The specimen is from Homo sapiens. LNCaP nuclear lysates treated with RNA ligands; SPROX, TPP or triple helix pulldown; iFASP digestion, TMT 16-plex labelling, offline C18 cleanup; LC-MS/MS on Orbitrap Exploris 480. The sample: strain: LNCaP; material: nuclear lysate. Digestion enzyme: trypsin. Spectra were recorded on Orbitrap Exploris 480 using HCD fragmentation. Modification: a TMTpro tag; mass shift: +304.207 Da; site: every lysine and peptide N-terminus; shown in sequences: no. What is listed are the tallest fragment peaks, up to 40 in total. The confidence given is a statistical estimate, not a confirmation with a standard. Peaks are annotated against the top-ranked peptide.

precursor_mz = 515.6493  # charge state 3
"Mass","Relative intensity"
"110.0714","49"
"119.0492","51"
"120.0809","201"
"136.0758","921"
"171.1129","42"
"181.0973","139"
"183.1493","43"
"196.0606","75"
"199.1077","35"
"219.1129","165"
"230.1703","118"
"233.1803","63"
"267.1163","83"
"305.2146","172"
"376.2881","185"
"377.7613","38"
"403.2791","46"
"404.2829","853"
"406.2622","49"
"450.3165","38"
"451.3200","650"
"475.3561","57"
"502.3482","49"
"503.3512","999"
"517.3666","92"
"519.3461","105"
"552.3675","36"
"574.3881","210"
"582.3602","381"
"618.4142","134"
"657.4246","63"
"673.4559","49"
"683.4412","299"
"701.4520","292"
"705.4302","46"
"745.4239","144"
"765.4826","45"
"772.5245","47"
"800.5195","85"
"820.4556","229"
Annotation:
451.3200 → y1
582.3602 → y2
745.4239 → y3
404.2829 → b1
503.3512 → b2
701.4520 → b4
800.5195 → b5
683.4412 → b4-18
376.2881 → a1
475.3561 → a2
673.4559 → a4
772.5245 → a5
171.1129 → int. PT-28
181.0973 → int. PT-18
199.1077 → int. PT
136.0758 → imm Y
305.2146 → tag ion
Likeliest peptide: VVPTVYMK
How sure: very high
Modified residues: only the fixed ones
Theoretical neutral mass: 1543.9293 Da
Error: -2.1 ppm
Matched intensity: 73%
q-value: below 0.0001
Measured neutral mass: 1543.926 Da
Residues whose order the peaks leave open: P3-T4